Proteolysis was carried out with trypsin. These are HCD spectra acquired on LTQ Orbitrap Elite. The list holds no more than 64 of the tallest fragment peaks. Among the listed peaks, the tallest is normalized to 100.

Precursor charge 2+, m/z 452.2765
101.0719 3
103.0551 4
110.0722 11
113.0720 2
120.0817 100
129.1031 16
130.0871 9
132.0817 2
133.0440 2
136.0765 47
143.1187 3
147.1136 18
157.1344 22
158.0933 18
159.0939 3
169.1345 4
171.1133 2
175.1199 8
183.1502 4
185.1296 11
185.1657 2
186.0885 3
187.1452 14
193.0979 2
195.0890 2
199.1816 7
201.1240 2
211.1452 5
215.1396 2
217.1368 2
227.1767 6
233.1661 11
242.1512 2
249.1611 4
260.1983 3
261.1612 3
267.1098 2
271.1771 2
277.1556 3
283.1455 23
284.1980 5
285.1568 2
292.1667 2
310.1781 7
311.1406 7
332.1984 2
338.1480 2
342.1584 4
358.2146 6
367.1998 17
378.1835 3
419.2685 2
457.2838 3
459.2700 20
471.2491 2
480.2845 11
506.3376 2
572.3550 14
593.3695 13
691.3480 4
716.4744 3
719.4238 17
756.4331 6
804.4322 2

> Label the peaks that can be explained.
175.1199 y1 +R | 459.2700 y4 +GNL | 572.3550 y5 +I | 719.4238 y6 +F | 185.1296 b2 +AL | 332.1984 b3 +F | 158.0933 y1-NH3 | 271.1771 y2-NH3 | 157.1344 a2 | 285.1568 internal-IGN | 120.0817 F immonium

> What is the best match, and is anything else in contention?
* ALFIGNLR: 0.98
Likely co-fragmented peptide: FYIIGYK/2 at m/z 452.25, with 147.1136 y1 | 310.1781 y2 | 311.1406 b2 | 367.1998 y3 | 480.2845 y4 | 593.3695 y5 | 756.4331 y6